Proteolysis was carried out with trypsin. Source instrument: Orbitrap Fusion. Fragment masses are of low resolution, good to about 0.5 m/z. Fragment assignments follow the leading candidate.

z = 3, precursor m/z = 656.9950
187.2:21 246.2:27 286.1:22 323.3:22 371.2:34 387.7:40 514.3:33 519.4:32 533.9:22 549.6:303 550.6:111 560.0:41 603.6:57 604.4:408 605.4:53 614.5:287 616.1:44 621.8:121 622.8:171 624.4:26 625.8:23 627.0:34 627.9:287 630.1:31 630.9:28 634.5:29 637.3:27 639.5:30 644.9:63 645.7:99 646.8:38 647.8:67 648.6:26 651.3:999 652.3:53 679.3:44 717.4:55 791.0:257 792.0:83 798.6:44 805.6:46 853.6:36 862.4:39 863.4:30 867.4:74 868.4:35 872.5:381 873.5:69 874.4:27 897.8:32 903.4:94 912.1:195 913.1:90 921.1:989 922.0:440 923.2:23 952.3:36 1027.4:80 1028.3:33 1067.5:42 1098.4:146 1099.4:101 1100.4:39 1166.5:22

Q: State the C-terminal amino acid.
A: Residue: lysine (K).

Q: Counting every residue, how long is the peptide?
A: The peptide is 16 residues long.

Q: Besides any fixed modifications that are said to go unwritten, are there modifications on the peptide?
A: None to report.

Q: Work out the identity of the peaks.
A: 246.2 (y2), 371.2 (b3-H2O), 533.9 (b9²⁺), 560.0 (y9²⁺), 614.5 (y15³⁺), 651.3 (precursor-H2O³⁺), 717.4 (y12²⁺), 791.0 (y13²⁺), 805.6 (b13²⁺), 862.4 (b14²⁺), 872.5 (y14²⁺), 903.4 (y7), 912.1 (b15²⁺ or y15-H2O²⁺), 921.1 (y15²⁺)

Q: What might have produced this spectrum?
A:
- KPYFEVSSQEERENVK | almost certain

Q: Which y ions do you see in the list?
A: y2, y7, y9, y12, y13, y14 and y15.